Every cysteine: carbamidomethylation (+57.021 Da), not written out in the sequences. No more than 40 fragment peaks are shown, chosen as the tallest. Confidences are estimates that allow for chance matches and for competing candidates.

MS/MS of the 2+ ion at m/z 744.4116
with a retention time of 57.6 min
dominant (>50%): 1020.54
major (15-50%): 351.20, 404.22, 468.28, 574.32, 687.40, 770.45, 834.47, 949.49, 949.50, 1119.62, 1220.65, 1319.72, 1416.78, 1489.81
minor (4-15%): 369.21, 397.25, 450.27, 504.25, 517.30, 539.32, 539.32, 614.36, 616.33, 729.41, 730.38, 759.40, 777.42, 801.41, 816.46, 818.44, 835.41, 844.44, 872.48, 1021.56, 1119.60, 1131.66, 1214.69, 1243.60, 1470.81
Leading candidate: APVTVAN(deam)FIGLAEGK
How sure: near certain, 99%
Molecular formula: C68H110N16O21 | Calculated mass: 1486.8031 Da | Precursor mass error: +3.7 ppm | Matched intensity: 63% | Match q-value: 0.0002 | Precursor neutral mass: 1486.809 Da | Order not shown by the fragments: A12-K15
Ion assignments: 404.22 y_4, 517.30 y_5, 574.32 y_6, 687.40 y_7, 834.47 y_8, 949.50 y_9, 1020.54 y_10, 1119.60 y_11, 1220.65 y_12, 1319.72 y_13, 1416.78 y_14, 369.21 b_4, 468.28 b_5, 539.32 b_6, 801.41 b_8, 816.46 y_8-H2O, 351.20 b_4-H2O, 450.27 b_5-H2O, 397.25 int PVTV

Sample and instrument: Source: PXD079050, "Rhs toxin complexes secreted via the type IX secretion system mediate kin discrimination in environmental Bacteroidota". The sample under study is from Chryseobacterium nematophagum. Cleaved with trypsin. Data were collected on timsTOF HT.